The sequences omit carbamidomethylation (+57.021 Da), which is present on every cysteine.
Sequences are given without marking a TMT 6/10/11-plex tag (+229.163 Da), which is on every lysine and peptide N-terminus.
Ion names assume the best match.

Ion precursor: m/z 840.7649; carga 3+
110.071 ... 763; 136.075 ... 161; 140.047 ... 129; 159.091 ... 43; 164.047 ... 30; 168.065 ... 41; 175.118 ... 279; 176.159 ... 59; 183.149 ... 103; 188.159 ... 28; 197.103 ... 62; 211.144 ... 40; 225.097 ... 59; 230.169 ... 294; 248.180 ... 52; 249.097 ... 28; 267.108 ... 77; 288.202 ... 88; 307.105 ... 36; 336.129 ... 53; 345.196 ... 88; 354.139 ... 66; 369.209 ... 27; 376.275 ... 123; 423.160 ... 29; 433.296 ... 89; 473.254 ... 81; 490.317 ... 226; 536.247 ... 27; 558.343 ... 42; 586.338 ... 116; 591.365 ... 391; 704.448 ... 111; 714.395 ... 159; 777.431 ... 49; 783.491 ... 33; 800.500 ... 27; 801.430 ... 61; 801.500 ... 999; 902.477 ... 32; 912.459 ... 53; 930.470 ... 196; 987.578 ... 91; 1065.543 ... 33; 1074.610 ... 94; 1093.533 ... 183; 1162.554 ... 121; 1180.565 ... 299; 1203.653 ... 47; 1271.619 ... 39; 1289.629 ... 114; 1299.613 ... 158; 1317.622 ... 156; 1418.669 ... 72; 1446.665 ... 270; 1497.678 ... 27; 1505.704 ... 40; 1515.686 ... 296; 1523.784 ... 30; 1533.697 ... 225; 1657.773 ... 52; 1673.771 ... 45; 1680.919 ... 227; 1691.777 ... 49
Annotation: 801.500: y6, 110.071: imm(H), 591.365: y4, 1180.565: b8, 1515.686: b11-H2O, 230.169: cleaved tag, 1446.665: b10, 490.317: y3, 1533.697: b11, 930.470: b6, 1093.533: b7, 136.075: imm(Y), 714.395: b4, 1299.613: b9-H2O, 1317.622: b9, 376.275: y1, 1162.554: b8-H2O, 586.338: b3, 1289.629: a9, 704.448: y5, 183.149: internal PI-CO, 1074.610: y8, 987.578: y7, 433.296: y2, 345.196: b1, 473.254: b2, 267.108: internal HE, 1418.669: a10, 354.139: internal SHE, 197.103: internal SH-CO, 801.430: b5, 225.097: internal SH, 912.459: b6-H2O, 336.129: internal SHE-H2O, 1203.653: y9, 159.091: imm(W), 558.343: a3, 1505.704: a11, 211.144: internal PI, 783.491: y6-H2O, 1065.543: a7, 902.477: a6, 249.097: internal HE-H2O, 369.209: internal PITG
Suggested sequence: DQIQSEYSHESWPITGGK (99%)
Chemical formula: C106[13C]8H172N26[15N]2O36 | Monoisotopic mass: 2519.2698 Da | Mass error: +1.2 ppm | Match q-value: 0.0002 | Source protein: Lethal giant larvae homologue 2 domain-containing protein (NEMVEDRAFT_v1g85009, A7RKR7) | Precursor neutral mass: 2519.273 Da

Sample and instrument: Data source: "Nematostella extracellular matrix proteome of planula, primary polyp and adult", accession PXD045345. Source species: Nematostella vectensis. The sample: material: decellularized mesoglea (extracellular matrix). Digestion enzyme: trypsin. Acquisition instrument: Q Exactive.